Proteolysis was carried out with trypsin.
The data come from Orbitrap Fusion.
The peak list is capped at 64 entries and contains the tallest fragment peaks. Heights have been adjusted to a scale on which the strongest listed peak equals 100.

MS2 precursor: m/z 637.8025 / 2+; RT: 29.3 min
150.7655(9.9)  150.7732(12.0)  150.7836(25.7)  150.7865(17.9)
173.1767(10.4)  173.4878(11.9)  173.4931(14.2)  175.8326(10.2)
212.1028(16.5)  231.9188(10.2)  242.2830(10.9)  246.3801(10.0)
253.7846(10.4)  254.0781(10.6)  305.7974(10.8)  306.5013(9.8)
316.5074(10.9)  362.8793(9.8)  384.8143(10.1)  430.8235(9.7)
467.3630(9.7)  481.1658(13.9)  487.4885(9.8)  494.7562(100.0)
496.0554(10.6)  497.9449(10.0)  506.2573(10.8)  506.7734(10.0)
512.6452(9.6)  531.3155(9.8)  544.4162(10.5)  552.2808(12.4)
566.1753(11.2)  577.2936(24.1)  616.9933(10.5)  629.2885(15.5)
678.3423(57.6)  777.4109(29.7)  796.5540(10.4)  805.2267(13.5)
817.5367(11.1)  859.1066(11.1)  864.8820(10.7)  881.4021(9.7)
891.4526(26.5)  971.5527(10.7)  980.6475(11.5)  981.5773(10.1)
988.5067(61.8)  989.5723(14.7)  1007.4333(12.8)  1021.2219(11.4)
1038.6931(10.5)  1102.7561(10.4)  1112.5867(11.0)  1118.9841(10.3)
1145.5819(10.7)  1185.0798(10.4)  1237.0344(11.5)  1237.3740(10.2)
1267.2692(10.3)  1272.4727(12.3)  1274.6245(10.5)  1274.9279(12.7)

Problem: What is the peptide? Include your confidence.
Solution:
* DGNPNVTAETTR - secure

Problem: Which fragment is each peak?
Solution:
y9(2+) 494.7562
y9 988.5067
y6 678.3423
y7 777.4109
y8 891.4526
y5 577.2936
p-NH3(2+) 629.2885
b5-NH3 481.1658
y4 506.2573

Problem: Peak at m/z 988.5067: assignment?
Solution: At m/z 988.5067 the ion is y9, which denotes the last 9 residues (PNVTAETTR), charge 1+.

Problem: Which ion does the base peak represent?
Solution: What appears at m/z 494.7562 is y9(2+), namely the last 9 residues (PNVTAETTR), charge 2+.

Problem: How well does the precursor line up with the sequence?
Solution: Taking 637.8022 as the calculated m/z, the error equals +0.5 ppm.

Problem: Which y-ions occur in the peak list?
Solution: y4, y5, y6, y7, y8 and y9.